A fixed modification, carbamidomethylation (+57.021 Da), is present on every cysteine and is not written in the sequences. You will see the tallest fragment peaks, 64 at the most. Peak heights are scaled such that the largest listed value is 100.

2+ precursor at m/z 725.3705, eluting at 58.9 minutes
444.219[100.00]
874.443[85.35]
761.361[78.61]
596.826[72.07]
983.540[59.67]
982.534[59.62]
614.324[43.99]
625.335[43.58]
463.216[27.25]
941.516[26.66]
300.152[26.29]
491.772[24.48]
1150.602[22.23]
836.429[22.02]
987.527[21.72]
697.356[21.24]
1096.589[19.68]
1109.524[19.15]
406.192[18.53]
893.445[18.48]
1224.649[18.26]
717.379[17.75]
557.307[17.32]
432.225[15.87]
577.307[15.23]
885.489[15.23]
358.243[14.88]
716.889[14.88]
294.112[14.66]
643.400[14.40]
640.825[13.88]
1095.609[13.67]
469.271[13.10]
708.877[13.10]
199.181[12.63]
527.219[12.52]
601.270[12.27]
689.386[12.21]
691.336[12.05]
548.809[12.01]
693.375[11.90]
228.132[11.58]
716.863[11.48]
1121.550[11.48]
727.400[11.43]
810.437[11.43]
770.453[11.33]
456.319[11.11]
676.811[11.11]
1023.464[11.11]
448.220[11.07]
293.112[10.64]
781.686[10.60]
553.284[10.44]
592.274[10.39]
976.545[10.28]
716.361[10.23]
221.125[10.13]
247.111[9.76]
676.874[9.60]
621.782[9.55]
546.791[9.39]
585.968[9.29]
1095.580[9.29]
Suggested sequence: AVEYLLM[Oxidation]GIPGDR
P(correct): 99%
Also possible: none
Modifications: oxidation on M7 | Theoretical neutral mass: 1448.7334 Da | Cleavages seen: 7 of 12 | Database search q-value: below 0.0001 | Protein match: UV excision repair protein RAD23 homolog B (RAD23B, P54727) | Location: 221-233
Assignments: y(4) at 444.219, y(8) at 874.443, y(7) at 761.361, y(6) at 614.324, b(4) at 463.216, b(3) at 300.152, y(10) at 1150.602, b(7) at 836.429, y(9) at 987.527, b(8) at 893.445, y(5) at 557.307, b(6) at 689.386, p-CH4SO^2 at 693.375, p-NH3^2 at 716.863, p-H2O^2 at 716.361

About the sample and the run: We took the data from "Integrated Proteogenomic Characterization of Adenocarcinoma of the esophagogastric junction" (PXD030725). Origin (species): Homo sapiens. Recorded for this sample: material: esophagogastric junction tissue. The enzyme used for digestion was trypsin. MS/MS acquired on autoflex.